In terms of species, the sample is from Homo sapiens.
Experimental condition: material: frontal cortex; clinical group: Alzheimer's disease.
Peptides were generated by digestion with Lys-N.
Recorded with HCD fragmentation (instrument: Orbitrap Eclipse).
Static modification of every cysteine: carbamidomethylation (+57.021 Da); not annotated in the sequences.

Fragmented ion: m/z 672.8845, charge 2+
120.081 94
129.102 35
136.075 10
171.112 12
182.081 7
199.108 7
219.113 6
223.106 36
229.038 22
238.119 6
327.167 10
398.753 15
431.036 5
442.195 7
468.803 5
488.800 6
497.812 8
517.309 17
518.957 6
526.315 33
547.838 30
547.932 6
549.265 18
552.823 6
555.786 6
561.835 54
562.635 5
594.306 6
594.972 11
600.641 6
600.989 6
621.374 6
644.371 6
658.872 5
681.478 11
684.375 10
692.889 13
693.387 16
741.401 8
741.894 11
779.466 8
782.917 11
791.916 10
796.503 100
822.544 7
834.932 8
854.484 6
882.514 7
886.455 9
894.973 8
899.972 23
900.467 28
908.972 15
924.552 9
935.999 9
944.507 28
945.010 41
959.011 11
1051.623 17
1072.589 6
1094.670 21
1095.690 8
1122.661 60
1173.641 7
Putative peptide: KVRLLADPTGAFG (90%)
Modifications: none; Chemical formula: C61H101N17O17; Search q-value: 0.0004; Organism: Homo sapiens; Order not fixed by the main ion series: K1-A6, P8-T9, F12-G13
Explained peaks: {"796.503": "b7", "120.081": "F immonium", "1122.661": "b11", "561.835": "b11^2+", "223.106": "y2", "526.315": "b10^2+", "1094.670": "a11", "549.265": "y6", "517.309": "b10-H2O^2+", "1051.623": "b10", "398.753": "b7^2+", "171.112": "int PT-CO", "681.478": "b6", "327.167": "int PTGA", "497.812": "b9^2+", "779.466": "b7-NH3", "199.108": "int PT", "488.800": "b9-H2O^2+", "219.113": "int AF", "552.823": "b11-H2O^2+"}